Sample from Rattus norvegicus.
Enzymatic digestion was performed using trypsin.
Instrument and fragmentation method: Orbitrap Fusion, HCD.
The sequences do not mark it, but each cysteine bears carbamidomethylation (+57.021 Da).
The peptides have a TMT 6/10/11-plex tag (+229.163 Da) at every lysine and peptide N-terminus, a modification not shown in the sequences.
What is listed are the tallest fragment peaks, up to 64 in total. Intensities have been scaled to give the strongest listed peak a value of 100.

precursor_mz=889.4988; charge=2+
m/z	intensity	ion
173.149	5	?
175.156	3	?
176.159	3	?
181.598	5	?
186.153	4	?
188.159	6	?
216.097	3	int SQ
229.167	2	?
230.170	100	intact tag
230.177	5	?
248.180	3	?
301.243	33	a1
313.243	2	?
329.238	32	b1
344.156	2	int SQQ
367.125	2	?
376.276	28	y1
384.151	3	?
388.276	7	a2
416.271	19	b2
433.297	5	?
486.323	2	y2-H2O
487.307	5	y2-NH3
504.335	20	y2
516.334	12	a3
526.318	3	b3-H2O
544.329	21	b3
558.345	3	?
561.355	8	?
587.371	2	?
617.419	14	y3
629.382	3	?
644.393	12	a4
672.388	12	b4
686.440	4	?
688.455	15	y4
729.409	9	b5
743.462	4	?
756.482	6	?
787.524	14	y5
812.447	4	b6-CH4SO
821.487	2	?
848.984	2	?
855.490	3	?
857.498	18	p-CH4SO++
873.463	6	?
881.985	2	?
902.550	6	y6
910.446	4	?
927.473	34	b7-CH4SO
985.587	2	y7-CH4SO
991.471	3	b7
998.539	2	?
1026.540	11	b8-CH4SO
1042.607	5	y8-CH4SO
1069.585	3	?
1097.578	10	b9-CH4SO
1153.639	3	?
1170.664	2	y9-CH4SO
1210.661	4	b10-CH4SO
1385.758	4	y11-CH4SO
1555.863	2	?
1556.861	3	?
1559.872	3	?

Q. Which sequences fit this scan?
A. VSQQGM(ox)DVALQK (prob. 99%)

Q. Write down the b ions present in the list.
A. b1, b2, b3, b4, b5 and b7.

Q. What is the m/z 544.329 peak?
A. The peak at m/z 544.329 is the ion b3, which here means the first 3 residues (VSQ), charge 1+.

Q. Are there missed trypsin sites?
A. No missed cleavages.